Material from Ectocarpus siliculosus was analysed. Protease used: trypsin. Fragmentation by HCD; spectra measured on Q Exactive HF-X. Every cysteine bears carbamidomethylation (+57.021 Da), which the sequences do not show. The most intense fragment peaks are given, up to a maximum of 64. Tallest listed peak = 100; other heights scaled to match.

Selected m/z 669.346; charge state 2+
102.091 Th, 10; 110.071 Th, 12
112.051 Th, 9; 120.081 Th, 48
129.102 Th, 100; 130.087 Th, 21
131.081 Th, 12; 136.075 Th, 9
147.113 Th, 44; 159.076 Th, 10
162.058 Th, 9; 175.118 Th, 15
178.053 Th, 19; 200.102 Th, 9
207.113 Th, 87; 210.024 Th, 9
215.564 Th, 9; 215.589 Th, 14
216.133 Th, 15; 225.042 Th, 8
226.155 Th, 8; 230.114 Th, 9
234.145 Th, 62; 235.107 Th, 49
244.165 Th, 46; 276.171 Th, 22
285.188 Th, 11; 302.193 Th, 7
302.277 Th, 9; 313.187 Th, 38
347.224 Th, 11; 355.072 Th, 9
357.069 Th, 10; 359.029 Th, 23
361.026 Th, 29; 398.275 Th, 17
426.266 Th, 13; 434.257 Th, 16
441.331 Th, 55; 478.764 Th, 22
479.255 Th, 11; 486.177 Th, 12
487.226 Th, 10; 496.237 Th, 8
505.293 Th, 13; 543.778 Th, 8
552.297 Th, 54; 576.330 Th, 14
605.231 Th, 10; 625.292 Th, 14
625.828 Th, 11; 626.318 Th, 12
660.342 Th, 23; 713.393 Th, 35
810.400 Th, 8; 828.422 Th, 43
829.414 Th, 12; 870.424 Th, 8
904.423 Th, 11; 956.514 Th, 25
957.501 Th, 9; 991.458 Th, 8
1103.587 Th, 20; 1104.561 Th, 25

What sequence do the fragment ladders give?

The precursor sits at m/z 669.346 with charge 2+, so the neutral mass is 1336.677 Da.

From the C-terminus, the y series, with water plus one proton (19.018) as its origin:
y1 147.113: +128.095 = K
y2 234.145: +87.032 = S
y3 347.224: +113.079 = L/I
y4 434.257: +87.033 = S
y5 505.293: +71.036 = A
y6 576.330: +71.037 = A
y7 713.393: +137.063 = H
y8 828.422: +115.029 = D
y9 956.514: +128.092 = K
y10 1103.587: +147.073 = F
Difference between MH+ and the last y ion: 234.10 = a gap (could be A + Y, or F + S, or H + P, in either order)

b ladder as read from the N-terminus, with a proton (1.007) as the base:
b2 235.107: +234.100 = a gap (could be A + Y, or F + S, or H + P, in either order)
b(n) 625.292: +390.185 = a gap, not read here
b(n) 904.423: +279.131 = a gap, not read here
b(n) 991.458: +87.035 = S
b(n) 1104.561: +113.103 = L/I
Difference between MH+ less water and the last b ion: 215.11 = a gap (could be K + S, in either order)

From these steps alone: <gap 234.100>FKDHAASLSK. L = Leu or Ile.

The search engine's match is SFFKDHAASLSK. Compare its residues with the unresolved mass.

Gap 234.100 -> SF (234.100)
Peptide mass: 1336.678 Da (calculated).

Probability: 0.99
Marked peaks: 147.113 y1; 234.145 y2; 347.224 y3; 434.257 y4; 505.293 y5; 576.330 y6; 713.393 y7; 828.422 y8; 956.514 y9; 478.764 y9^2+; 1103.587 y10; 552.297 y10^2+; 625.828 y11^2+; 235.107 b2; 625.292 b5; 904.423 b8; 991.458 b9; 496.237 b9^2+; 1104.561 b10; 129.102 y1-H2O; 130.087 y1-NH3; 216.133 y2-H2O; 810.400 y8-H2O; 487.226 b9-H2O^2+; 543.778 b10-H2O^2+; 207.113 a2; 660.342 prec-H2O^2+; 131.081 internal AS-CO; 159.076 internal AS; 230.114 internal AAS; 276.171 internal FK; 110.071 H immonium; 120.081 F immonium